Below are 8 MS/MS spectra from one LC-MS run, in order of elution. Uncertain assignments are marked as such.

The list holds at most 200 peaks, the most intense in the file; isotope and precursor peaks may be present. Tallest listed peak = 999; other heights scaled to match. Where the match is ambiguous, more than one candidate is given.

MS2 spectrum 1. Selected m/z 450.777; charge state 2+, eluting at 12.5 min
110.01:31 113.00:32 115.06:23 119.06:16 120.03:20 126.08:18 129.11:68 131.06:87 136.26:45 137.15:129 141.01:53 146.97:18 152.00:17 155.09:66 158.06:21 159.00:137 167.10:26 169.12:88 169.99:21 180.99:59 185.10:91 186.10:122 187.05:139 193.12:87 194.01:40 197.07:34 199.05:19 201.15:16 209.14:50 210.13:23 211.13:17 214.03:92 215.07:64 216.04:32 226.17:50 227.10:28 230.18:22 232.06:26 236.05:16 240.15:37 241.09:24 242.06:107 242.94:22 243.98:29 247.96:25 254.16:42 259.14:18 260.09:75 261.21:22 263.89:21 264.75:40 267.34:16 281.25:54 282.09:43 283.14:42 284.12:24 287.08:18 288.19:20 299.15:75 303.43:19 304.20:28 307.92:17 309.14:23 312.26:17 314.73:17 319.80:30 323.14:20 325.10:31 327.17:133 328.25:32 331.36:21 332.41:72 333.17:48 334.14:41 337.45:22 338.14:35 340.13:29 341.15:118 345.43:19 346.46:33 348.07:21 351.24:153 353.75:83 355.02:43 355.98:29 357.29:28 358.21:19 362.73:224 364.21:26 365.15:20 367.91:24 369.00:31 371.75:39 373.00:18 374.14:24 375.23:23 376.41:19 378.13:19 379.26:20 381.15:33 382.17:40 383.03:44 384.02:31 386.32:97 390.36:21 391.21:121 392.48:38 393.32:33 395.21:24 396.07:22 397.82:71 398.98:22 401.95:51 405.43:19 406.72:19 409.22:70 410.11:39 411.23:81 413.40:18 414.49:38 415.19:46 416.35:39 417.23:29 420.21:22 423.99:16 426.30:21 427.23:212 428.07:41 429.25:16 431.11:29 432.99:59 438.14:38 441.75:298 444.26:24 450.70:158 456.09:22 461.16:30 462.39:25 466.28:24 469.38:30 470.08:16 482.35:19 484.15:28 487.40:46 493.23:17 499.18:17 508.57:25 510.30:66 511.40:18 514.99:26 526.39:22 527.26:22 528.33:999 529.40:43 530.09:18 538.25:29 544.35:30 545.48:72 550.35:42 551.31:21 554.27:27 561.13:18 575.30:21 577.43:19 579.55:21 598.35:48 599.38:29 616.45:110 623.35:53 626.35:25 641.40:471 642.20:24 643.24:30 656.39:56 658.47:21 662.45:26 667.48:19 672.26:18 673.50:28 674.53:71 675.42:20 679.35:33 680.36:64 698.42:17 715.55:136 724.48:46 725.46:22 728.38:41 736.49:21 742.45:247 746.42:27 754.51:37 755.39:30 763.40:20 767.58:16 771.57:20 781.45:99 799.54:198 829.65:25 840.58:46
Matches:
* ANVEK[Label:13C(6)15N(2)]PVK[Label:13C(6)15N(2)] (prob. 90%)
Mods: a heavy SILAC label on K5 and a heavy SILAC label on K8
Backbone bonds with an ion: 6 of 7
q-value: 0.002
Observed mass: 899.539 Da
Assignments: 137.15 -> y1-H2O; 155.09 -> y1; 169.12 -> b2-NH3; 186.10 -> b2; 254.16 -> y2; 351.24 -> y3; 441.75 -> prec-H2O²⁺; 487.40 -> y4; 550.35 -> b5; 616.45 -> y5; 715.55 -> y6; 746.42 -> b7

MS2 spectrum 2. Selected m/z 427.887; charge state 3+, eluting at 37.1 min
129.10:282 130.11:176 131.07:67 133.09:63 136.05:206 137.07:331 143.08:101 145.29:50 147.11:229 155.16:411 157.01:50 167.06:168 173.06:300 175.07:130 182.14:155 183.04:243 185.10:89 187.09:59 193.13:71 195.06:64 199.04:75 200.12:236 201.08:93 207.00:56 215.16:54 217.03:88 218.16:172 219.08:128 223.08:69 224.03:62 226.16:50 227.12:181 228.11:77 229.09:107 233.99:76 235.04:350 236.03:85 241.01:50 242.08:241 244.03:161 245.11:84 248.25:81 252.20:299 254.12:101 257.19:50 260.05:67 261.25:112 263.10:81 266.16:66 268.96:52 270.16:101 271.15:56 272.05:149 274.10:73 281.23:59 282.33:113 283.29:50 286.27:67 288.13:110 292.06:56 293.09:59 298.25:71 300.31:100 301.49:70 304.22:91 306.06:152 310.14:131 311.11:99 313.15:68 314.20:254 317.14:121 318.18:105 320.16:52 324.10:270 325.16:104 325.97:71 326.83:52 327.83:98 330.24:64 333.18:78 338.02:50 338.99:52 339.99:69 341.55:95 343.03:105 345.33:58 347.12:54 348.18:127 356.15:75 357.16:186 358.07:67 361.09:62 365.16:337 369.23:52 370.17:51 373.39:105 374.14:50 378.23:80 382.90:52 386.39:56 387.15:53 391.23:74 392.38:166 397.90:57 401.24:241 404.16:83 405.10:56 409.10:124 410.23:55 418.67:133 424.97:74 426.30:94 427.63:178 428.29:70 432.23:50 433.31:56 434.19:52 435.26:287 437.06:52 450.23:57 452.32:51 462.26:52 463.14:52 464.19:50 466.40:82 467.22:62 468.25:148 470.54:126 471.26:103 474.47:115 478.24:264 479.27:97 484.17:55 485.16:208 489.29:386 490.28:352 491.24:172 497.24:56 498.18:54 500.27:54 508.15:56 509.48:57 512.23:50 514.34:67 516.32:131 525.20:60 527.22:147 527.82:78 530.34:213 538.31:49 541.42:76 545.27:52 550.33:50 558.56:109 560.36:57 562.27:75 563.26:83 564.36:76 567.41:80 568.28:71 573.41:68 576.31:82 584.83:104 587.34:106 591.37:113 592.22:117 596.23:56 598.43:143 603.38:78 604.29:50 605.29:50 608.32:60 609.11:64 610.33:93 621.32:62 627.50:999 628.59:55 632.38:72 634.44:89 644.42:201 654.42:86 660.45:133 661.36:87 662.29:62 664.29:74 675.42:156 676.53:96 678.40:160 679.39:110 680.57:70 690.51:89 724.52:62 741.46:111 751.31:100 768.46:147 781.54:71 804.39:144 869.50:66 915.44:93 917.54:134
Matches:
* LNHLC[Carbamidomethyl]GADFVK[Label:13C(6)15N(2)] (prob. 99%)
Mods: carbamidomethylation on C5 and a heavy SILAC label on K11
Backbone bonds with an ion: 9 of 10
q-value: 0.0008
From protein: Phosphoacetylglucosamine mutase (PGM3, O95394)
Observed mass: 1280.639 Da
Assignments: 137.07 -> y1-H2O; 155.16 -> y1; 200.12 -> a2; 254.12 -> y2; 348.18 -> b6²⁺ or b3-NH3; 365.16 -> b3; 401.24 -> y3; 478.24 -> b4; 479.27 -> b4 M+1; 516.32 -> y4; 584.83 -> y10²⁺; 587.34 -> y5; 644.42 -> y6; 804.39 -> y7; 917.54 -> y8

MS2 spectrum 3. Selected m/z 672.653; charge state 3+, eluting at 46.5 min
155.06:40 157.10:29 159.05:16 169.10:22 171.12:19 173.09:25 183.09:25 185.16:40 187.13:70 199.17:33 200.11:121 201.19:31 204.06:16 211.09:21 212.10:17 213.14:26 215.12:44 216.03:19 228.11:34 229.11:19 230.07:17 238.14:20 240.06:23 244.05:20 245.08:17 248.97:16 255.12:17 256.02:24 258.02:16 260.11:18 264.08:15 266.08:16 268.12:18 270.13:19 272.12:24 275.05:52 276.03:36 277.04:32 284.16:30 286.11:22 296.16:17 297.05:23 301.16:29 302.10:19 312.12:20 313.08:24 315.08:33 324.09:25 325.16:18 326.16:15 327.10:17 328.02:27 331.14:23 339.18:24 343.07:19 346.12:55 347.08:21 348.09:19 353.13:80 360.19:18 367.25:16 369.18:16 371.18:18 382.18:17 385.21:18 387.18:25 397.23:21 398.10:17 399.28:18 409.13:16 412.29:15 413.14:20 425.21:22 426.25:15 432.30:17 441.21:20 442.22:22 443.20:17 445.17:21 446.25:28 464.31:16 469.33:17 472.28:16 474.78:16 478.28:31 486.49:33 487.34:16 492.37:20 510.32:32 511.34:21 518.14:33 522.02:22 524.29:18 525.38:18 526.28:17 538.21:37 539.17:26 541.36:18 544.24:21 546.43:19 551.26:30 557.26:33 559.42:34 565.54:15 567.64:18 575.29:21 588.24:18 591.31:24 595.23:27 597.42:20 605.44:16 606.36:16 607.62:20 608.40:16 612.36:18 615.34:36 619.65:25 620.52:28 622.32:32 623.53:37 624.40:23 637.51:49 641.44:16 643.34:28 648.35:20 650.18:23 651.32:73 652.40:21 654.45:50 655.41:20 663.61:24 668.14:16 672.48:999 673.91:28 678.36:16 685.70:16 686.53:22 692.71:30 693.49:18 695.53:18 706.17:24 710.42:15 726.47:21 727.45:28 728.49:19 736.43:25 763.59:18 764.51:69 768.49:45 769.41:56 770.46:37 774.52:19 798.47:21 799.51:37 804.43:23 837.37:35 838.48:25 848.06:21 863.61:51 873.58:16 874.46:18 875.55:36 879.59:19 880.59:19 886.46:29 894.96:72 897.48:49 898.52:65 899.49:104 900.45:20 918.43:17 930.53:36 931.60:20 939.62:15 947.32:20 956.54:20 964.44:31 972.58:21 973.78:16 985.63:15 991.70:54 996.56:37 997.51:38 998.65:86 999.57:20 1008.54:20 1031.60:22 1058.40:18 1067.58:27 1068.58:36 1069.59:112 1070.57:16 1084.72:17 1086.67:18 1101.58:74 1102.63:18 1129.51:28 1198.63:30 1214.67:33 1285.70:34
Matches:
* NLDSTTVAIHDEEIYC[Carbamidomethyl]K[Label:13C(6)15N(2)] (prob. 99%)
Mods: carbamidomethylation on C16 and a heavy SILAC label on K17
Backbone bonds with an ion: 9 of 16
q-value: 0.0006
From protein: Cysteine and glycine-rich protein 2 (CSRP2, Q16527)
Observed mass: 2014.937 Da
Assignments: 155.06 -> y1; 200.11 -> a2; 228.11 -> b2; 343.07 -> b3; 478.28 -> y3; 551.26 -> y8²⁺; 591.31 -> y4; 643.34 -> y10²⁺; 894.96 -> y15²⁺; 964.44 -> y7; 1101.58 -> y8; 1102.63 -> y8 M+1; 1214.67 -> y9; 1285.70 -> y10

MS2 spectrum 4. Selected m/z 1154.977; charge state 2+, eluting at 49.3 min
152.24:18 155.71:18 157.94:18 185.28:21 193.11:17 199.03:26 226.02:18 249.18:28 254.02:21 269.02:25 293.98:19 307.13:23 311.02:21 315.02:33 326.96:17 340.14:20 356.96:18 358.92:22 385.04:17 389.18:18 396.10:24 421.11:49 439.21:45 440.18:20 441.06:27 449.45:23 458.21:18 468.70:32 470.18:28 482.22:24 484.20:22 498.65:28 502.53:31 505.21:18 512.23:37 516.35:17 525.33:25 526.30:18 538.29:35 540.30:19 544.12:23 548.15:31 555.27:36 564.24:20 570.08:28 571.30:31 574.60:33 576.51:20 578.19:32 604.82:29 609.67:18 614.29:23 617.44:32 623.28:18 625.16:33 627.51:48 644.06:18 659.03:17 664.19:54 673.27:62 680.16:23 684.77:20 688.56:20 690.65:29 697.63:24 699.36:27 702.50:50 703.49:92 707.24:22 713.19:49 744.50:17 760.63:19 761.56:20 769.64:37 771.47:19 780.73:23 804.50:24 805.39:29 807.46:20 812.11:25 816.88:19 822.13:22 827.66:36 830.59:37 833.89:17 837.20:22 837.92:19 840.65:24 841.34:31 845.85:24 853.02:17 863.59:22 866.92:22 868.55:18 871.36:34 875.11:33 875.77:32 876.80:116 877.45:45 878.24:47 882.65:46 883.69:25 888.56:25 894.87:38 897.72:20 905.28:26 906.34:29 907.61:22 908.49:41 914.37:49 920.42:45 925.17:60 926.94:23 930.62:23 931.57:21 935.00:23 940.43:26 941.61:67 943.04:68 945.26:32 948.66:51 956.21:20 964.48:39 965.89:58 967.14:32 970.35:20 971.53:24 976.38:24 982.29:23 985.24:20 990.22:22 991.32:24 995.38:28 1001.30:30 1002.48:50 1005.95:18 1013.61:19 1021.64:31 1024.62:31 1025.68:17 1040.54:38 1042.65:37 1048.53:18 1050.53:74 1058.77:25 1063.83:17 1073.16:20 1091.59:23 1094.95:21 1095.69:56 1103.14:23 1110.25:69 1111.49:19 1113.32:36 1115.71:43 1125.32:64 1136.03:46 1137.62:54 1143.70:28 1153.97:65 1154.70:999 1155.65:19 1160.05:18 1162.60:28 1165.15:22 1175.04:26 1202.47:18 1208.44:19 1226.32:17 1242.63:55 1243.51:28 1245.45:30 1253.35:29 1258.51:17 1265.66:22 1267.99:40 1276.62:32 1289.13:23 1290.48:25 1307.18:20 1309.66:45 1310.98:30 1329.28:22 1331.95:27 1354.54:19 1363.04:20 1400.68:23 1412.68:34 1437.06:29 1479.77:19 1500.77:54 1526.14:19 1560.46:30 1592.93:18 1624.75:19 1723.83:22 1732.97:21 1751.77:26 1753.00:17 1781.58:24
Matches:
* FYC[Carbamidomethyl]DYC[Carbamidomethyl]DTYLTHDSPSVR[Label:13C(6)15N(4)] (prob. 35%)
Observed mass: 2307.939 Da
Assignments: 185.28 -> y1; 311.02 -> b2; 555.27 -> y5; 807.46 -> y7; 908.49 -> y8; 1021.64 -> y9; 1125.32 -> b8; 1400.68 -> y12; 1723.83 -> y14

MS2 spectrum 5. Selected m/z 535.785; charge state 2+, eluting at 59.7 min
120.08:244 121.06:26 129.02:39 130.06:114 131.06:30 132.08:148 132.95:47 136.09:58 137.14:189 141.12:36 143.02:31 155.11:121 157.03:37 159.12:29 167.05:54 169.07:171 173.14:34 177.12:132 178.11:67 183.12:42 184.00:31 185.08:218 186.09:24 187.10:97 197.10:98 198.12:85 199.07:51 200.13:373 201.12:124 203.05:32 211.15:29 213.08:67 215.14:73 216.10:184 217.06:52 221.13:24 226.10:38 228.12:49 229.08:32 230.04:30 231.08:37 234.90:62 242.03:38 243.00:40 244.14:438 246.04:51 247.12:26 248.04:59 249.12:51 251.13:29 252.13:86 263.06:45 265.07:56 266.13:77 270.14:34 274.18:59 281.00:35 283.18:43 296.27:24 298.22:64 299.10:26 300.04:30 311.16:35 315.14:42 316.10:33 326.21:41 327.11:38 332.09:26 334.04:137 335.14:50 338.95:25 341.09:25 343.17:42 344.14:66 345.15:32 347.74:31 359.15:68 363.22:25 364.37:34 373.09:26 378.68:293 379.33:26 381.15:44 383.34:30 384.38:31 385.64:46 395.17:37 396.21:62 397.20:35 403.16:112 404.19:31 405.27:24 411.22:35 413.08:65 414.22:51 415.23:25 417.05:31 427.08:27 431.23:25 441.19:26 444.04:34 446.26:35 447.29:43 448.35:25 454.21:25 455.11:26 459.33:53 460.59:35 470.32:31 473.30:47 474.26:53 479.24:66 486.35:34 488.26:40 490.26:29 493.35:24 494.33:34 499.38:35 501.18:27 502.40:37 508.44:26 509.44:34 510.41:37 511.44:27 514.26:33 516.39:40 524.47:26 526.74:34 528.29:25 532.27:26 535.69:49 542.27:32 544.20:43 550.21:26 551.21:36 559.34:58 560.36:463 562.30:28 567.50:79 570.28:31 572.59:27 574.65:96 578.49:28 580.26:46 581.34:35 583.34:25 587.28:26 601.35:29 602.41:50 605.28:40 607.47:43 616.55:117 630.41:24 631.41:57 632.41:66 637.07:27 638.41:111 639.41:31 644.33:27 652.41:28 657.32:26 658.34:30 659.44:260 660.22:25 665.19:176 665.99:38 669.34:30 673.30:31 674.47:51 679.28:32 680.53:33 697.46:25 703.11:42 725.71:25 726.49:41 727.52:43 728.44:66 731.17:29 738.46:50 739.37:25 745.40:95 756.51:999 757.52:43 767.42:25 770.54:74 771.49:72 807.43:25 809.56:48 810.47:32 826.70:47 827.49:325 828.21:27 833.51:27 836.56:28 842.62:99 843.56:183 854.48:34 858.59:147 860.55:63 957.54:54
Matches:
* GWAPVFLDR[Label:13C(6)15N(4)] (prob. 99%)
Mods: a heavy SILAC label on R9
Backbone bonds with an ion: 6 of 8
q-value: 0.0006
From protein: Cytosolic Fe-S cluster assembly factor NUBP2 (NUBP2, Q9Y5Y2)
Observed mass: 1069.555 Da
Assignments: 120.08 -> immonium F; 159.12 -> immonium W; 185.08 -> y1; 216.10 -> a2; 226.10 -> b2-H2O; 244.14 -> b2; 315.14 -> b3; 378.68 -> y6²⁺; 560.36 -> y4; 658.34 -> b6; 659.44 -> y5; 756.51 -> y6; 757.52 -> y6 M+1; 827.49 -> y7

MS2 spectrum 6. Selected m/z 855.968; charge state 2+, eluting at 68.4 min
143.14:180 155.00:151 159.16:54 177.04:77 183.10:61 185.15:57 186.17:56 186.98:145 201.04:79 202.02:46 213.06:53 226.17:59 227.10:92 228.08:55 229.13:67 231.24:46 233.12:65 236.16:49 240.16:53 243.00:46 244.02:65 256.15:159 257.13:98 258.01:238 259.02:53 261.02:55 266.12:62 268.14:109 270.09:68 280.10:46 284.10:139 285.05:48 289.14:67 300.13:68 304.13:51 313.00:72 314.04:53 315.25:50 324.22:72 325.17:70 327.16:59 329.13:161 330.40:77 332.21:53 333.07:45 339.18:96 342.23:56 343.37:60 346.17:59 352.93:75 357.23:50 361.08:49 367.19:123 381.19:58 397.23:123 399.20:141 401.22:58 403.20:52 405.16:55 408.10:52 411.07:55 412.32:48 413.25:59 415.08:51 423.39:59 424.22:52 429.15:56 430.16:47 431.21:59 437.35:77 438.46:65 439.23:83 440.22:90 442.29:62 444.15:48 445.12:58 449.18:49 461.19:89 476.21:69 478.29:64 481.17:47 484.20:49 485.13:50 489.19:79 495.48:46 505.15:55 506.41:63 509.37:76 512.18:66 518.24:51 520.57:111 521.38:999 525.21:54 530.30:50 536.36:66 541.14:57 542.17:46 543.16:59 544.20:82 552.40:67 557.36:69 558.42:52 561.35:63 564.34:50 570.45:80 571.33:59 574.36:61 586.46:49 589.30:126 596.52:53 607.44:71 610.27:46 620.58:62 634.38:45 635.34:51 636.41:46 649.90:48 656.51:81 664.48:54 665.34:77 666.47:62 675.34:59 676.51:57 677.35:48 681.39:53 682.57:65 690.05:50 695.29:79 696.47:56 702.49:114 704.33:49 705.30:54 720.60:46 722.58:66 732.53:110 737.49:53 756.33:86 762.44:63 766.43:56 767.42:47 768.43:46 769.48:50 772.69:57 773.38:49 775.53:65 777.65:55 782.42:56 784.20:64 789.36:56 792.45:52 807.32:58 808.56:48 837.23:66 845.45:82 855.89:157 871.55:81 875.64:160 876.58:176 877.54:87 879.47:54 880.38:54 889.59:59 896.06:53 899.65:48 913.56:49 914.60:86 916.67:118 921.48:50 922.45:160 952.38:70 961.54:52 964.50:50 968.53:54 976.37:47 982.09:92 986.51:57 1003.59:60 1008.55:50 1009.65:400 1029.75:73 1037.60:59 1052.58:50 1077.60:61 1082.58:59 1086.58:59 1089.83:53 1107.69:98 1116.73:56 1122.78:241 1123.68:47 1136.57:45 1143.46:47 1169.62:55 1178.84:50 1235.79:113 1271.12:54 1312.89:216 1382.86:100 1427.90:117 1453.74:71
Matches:
* DAAAFLLSC[Carbamidomethyl]QIPGLVK[Label:13C(6)15N(2)] (prob. 99%)
Mods: carbamidomethylation on C9 and a heavy SILAC label on K16
Backbone bonds with an ion: 12 of 15
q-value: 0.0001
From protein: Clustered mitochondria protein homolog (CLUH, O75153)
Observed mass: 1709.921 Da
Assignments: 155.00 -> y1; 159.16 -> a2; 186.98 -> b2; 240.16 -> b3-H2O; 258.01 -> b3; 329.13 -> b4; 367.19 -> y3; 476.21 -> b5; 521.38 -> y5; 589.30 -> b6; 634.38 -> y6; 702.49 -> b7; 762.44 -> y7; 922.45 -> y8; 1009.65 -> y9; 1077.60 -> b10; 1122.78 -> y10; 1123.68 -> y10 M+1; 1235.79 -> y11; 1382.86 -> y12

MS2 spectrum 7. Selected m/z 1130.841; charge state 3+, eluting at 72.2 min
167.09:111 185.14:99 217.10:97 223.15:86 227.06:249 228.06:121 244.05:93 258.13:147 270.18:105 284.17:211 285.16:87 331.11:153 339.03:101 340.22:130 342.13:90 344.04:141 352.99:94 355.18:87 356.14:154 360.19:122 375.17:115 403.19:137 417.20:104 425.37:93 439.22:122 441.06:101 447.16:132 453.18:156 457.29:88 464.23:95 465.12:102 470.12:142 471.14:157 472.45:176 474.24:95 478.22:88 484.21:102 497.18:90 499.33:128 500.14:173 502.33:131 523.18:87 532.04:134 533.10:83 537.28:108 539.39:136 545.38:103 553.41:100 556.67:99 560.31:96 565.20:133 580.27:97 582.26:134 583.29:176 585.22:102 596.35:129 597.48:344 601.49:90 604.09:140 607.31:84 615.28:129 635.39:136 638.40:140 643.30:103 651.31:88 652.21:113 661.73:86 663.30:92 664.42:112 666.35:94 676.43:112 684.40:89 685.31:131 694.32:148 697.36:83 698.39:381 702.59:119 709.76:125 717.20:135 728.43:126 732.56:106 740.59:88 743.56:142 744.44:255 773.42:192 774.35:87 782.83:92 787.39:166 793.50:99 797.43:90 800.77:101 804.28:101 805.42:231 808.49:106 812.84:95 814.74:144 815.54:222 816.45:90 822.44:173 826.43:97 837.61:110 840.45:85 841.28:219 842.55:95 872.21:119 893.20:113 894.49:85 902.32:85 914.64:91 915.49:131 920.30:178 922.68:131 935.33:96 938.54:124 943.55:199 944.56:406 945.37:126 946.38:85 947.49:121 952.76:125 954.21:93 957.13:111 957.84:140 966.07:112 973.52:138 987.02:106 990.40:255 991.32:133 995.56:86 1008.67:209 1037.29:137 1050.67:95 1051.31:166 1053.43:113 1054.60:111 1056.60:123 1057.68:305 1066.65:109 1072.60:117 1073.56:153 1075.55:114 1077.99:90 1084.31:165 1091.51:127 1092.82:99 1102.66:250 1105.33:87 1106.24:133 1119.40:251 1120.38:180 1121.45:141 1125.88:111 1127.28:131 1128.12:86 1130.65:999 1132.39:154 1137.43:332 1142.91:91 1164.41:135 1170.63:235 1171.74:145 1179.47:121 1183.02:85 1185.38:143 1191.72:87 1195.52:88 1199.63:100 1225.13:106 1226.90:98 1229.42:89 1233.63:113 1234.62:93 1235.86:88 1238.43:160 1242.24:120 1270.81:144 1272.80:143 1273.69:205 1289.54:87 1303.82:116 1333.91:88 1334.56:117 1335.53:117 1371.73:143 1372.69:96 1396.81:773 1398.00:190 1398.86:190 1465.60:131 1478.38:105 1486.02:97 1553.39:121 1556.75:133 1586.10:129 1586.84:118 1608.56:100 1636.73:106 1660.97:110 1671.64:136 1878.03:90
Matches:
* GFTDADNTWEPEENLDC[Carbamidomethyl]PELIEAFLNSQK[Label:13C(6)15N(2)] (prob. 90%)
Mods: carbamidomethylation on C17 and a heavy SILAC label on K29
Backbone bonds with an ion: 13 of 28
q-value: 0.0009
From protein: Chromobox protein homolog 3 (CBX3, Q13185)
Observed mass: 3389.501 Da
Assignments: 403.19 -> b4-H2O; 474.24 -> b5-H2O; 597.48 -> y5; 607.31 -> b6; 744.44 -> y6; 815.54 -> y7; 816.45 -> y7 M+1; 822.44 -> b8; 893.20 -> y15²⁺; 944.56 -> y8; 945.37 -> y8 M+1; 990.40 -> b9-H2O; 991.32 -> b9-H2O M+1; 1057.68 -> y9; 1137.43 -> b10; 1170.63 -> y10; 1171.74 -> y10 M+1; 1396.81 -> y12; 1398.00 -> y12 M+1; 1486.02 -> y25²⁺; 1556.75 -> y13

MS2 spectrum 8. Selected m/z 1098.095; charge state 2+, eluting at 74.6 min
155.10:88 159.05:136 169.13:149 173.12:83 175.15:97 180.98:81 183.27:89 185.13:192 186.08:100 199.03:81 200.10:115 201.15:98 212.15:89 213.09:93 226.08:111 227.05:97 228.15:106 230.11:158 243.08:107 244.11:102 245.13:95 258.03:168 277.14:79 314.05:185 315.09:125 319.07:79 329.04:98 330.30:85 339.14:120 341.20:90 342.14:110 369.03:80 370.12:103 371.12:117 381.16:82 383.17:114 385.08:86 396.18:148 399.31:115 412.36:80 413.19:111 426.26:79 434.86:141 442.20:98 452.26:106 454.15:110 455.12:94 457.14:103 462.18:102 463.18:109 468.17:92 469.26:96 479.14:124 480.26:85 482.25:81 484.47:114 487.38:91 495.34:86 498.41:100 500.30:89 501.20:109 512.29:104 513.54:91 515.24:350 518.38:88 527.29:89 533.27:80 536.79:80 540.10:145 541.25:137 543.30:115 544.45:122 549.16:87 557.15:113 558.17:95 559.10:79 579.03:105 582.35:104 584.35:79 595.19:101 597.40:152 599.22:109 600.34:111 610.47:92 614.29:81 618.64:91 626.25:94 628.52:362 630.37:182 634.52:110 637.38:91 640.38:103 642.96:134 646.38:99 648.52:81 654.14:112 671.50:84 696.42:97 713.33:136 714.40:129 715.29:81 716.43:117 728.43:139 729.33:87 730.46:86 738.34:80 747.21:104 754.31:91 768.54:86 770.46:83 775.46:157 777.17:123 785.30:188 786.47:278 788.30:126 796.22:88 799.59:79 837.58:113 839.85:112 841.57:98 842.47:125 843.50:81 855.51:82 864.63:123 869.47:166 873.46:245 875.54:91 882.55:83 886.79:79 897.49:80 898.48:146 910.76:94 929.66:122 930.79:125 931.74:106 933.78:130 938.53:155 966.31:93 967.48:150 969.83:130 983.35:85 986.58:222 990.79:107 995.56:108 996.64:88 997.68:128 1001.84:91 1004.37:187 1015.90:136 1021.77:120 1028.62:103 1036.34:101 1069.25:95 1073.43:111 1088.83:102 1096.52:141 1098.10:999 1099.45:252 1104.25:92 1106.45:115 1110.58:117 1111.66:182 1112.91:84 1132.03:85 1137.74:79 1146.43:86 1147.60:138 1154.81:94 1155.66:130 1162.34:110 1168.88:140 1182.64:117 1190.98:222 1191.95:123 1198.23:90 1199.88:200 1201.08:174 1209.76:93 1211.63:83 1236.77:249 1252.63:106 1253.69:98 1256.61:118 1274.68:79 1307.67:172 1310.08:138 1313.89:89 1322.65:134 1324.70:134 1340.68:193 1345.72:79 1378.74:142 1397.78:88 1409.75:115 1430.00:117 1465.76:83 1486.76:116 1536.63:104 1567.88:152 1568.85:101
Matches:
* [Carbamidomethyl]-SLQELFLAHILSPWGAEVK (prob. 55%)
Observed mass: 2194.175 Da
Assignments: 159.05 -> immonium W; 228.15 -> y2-H2O; 230.11 -> a2; 258.03 -> b2; 487.38 -> a4; 515.24 -> b4; 628.52 -> b5; 775.46 -> b6; 786.47 -> y7; 855.51 -> y8-H2O; 873.46 -> y8; 969.83 -> y17²⁺; 986.58 -> y9; 1209.76 -> b10; 1236.77 -> y11; 1307.67 -> y12; 1322.65 -> b11; 1409.75 -> b12; 1567.88 -> y14; 1568.85 -> y14 M+1

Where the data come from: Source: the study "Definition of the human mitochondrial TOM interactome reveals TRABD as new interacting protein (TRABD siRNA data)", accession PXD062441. Sampled organism(s): Homo sapiens. Recorded for this sample: strain: HEK293 Flp-In T-REx; material: whole cell lysate; medium: SILAC DMEM high glucose with 10% dialyzed FBS; time: 72 h after siRNA transfection; silac mix: TRABD siRNA versus non-targeting siRNA. Enzyme: trypsin. Measured on Orbitrap Ascend (HCD). The fragment scans are low resolution (about ±0.5 m/z).